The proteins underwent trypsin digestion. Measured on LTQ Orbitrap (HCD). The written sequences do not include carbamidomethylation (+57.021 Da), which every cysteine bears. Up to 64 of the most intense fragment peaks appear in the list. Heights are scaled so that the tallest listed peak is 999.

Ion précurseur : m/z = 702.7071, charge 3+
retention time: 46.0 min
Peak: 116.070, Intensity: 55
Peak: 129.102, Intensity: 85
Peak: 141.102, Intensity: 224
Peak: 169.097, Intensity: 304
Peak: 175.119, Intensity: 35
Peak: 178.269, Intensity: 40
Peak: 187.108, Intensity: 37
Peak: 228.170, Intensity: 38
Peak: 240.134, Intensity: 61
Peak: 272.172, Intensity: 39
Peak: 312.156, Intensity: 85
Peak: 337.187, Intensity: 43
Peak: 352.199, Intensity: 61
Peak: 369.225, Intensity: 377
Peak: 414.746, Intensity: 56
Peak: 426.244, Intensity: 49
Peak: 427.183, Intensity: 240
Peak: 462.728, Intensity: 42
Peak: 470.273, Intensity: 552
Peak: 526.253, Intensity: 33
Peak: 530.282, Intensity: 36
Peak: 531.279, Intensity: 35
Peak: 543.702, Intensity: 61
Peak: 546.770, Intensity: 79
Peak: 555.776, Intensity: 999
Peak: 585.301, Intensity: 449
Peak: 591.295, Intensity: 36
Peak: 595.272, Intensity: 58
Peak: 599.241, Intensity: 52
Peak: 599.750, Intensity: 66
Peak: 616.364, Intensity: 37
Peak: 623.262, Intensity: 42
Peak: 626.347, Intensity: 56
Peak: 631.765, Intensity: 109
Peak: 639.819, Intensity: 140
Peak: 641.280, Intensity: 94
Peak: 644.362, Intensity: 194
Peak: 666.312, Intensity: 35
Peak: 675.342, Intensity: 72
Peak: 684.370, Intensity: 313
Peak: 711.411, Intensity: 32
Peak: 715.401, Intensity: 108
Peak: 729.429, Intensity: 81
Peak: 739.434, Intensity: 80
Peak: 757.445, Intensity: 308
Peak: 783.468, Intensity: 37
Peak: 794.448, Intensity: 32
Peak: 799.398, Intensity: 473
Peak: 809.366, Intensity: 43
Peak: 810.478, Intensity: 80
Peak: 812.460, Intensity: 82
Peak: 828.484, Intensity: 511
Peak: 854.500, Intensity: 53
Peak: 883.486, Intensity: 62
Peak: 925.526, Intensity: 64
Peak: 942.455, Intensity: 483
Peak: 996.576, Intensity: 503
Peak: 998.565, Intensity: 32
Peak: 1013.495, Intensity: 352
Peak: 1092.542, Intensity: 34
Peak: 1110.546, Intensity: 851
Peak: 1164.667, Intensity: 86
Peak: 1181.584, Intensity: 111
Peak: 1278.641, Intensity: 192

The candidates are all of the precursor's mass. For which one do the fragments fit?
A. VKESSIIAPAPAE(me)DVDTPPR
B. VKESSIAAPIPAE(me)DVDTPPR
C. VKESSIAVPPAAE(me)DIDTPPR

Choice A, VKESSIIAPAPAE(me)DVDTPPR. b and y ion matches: 24 for A, 18 for B and 9 for C.

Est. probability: 90%
Peak labels: 175.119: y1 +R; 272.172: y2 +P; 369.225: y3 +P; 470.273: y4 +T; 585.301: y5 +D; 684.370: y6 +V; 799.398: y7 +D; 942.455: y8 +E(me); 1013.495: y9 +A; 1110.546: y10 +P; 555.776: y10(2+); 1181.584: y11 +A; 591.295: y11(2+); 1278.641: y12 +P; 639.819: y12(2+); 675.342: y13(2+) +A; 228.170: b2 +VK; 531.279: b5 +ESS; 644.362: b6 +I; 757.445: b7 +I; 828.484: b8 +A; 414.746: b8(2+); 996.576: b10 +PA; 1164.667: b12 +PA; 352.199: y3-NH3; 462.728: y8-H2O(2+); 1092.542: y10-H2O; 546.770: y10-H2O(2+); 626.347: b6-H2O; 739.434: b7-H2O; 810.478: b8-H2O; 616.364: a6; 141.102: int. AP-CO; 169.097: int. AP; 240.134: int. APA; 312.156: int. PAE(me); 337.187: int. APAP; 427.183: int. PAE(me)D; 526.253: int. PAE(me)DV; 595.272: int. PAPAE(me)D; 641.280: int. PAE(me)DVD